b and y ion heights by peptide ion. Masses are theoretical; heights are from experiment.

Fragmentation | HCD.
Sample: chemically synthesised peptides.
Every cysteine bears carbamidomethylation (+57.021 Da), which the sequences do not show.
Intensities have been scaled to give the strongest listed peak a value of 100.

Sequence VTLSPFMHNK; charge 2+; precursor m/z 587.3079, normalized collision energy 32
147.113(5) "y1"
201.123(70) "b2"
261.156(14) "y2"
314.207(4) "b3"
387.192(54) "y6^2+"
398.215(30) "y3"
401.239(10) "b4"
430.708(26) "y7^2+"
487.250(9) "y8^2+"
529.255(18) "y4"
537.774(14) "y9^2+"
676.324(11) "y5"
773.376(100) "y6"
860.408(64) "y7"
913.460(1) "b8"
973.492(40) "y8"
1074.540(12) "y9"

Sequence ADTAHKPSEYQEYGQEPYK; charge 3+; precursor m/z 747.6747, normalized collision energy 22
147.113(10) "y1"
288.119(10) "b3"
310.176(3) "y2"
359.156(5) "b4"
407.229(40) "y3"
442.711(10) "y7^2+"
469.222(10) "b9^2+"
496.215(16) "b5"
507.232(3) "y8^2+"
536.271(11) "y4"
550.754(32) "b10^2+"
571.262(18) "y9^2+"
614.783(73) "b11^2+"
624.310(16) "b6"
652.793(6) "y10^2+"
664.330(8) "y5"
679.305(100) "b12^2+"
717.315(3) "y11^2+"
721.363(82) "b7"
760.831(55) "y12^2+"
789.347(8) "b14^2+"
809.357(21) "y13^2+"
853.376(13) "b15^2+"
873.404(24) "y14^2+"
884.415(85) "y7"
917.898(37) "b16^2+"
937.437(10) "b9"
941.934(29) "y15^2+"
966.424(2) "b17^2+"
977.453(6) "y16^2+"
1013.457(73) "y8"
1027.976(8) "y17^2+"
1047.956(10) "b18^2+"
1100.501(15) "b10"
1141.516(18) "y9"
1228.559(5) "b11"
1304.579(5) "y10"
1357.602(3) "b12"
1617.707(5) "y13"

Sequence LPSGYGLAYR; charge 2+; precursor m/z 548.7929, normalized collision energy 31
175.119(3) "y1"
211.144(9) "b2"
298.176(2) "b3"
338.182(2) "y2"
355.198(2) "b4"
409.219(6) "y3"
492.251(100) "y9^2+"
522.303(4) "y4"
575.282(2) "b6"
579.325(24) "y5"
742.388(9) "y6"
799.410(31) "y7"
886.442(76) "y8"
983.495(19) "y9"

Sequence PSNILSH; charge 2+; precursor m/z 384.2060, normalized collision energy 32
156.077(100) "y1"
185.092(11) "b2"
243.109(47) "y2"
299.135(16) "b3"
356.193(18) "y3"
412.219(7) "b4"
583.320(3) "y5"
670.352(13) "y6"

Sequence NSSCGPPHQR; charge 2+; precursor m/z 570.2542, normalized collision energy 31
175.119(28) "y1"
202.082(43) "b2"
289.114(4) "b3"
303.178(23) "y2"
317.675(28) "y5^2+"
346.185(10) "y6^2+"
426.201(21) "y7^2+"
440.236(13) "y3"
469.717(34) "y8^2+"
513.233(33) "y9^2+"
537.289(29) "y4"
634.342(71) "y5"
691.363(100) "y6"
837.331(3) "b8"
851.394(62) "y7"
938.426(52) "y8"
965.389(5) "b9"
1025.458(3) "y9"

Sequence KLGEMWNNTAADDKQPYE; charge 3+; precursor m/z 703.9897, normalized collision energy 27
148.060(100) "y1"
242.186(13) "b2"
311.124(32) "y2"
373.189(5) "b6^2+"
408.177(77) "y3"
428.250(20) "b4"
483.214(9) "y8^2+"
487.232(37) "b8^2+"
536.235(13) "y4"
537.755(53) "b9^2+"
559.291(35) "b5"
664.330(15) "y5"
745.370(19) "b6"
779.357(37) "y6"
787.867(9) "b14^2+"
851.896(75) "b15^2+"
859.413(36) "b7"
894.384(56) "y7"
900.423(11) "b16^2+"
965.421(79) "y8"
973.456(35) "b8"
981.954(24) "b17^2+"
1036.458(43) "y9"
1074.504(17) "b9"
1145.541(13) "b10"

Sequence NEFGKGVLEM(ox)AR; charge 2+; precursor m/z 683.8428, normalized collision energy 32
175.119(10) "y1"
244.093(100) "b2"
246.156(6) "y2"
391.161(40) "b3"
393.191(10) "y3"
448.183(9) "b4"
460.255(18) "y8^2+"
488.766(17) "y9^2+"
522.234(15) "y4"
562.300(56) "y10^2+"
576.278(3) "b5"
626.821(9) "y11^2+"
633.299(8) "b6"
635.318(39) "y5"
732.367(7) "b7"
734.387(16) "y6"
791.408(97) "y7"
845.452(2) "b8"
919.503(13) "y8"
974.494(3) "b9"
976.524(41) "y9"
1123.593(17) "y10"

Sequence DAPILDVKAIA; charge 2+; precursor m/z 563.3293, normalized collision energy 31
187.071(8) "b2"
203.139(6) "y2"
284.124(17) "b3"
397.208(7) "b4"
402.271(8) "y4"
470.297(100) "y9^2+"
501.340(9) "y5"
510.292(3) "b5"
616.366(13) "y6"
625.319(1) "b6"
724.388(3) "b7"
729.451(33) "y7"
842.535(7) "y8"
923.520(12) "b9"
939.587(5) "y9"

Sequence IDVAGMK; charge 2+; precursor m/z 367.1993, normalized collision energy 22
147.113(4) "y1"
229.118(27) "b2"
278.153(2) "y2"
328.187(3) "b3"
335.175(8) "y3"
406.212(18) "y4"
505.280(55) "y5"
620.307(100) "y6"

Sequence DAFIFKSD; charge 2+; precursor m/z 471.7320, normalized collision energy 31
134.045(4) "y1"
187.071(43) "b2"
221.077(8) "y2"
305.166(1) "y5^2+"
334.140(32) "b3"
349.172(63) "y3"
378.700(3) "y6^2+"
447.224(2) "b4"
496.240(100) "y4"
609.324(44) "y5"
756.393(16) "y6"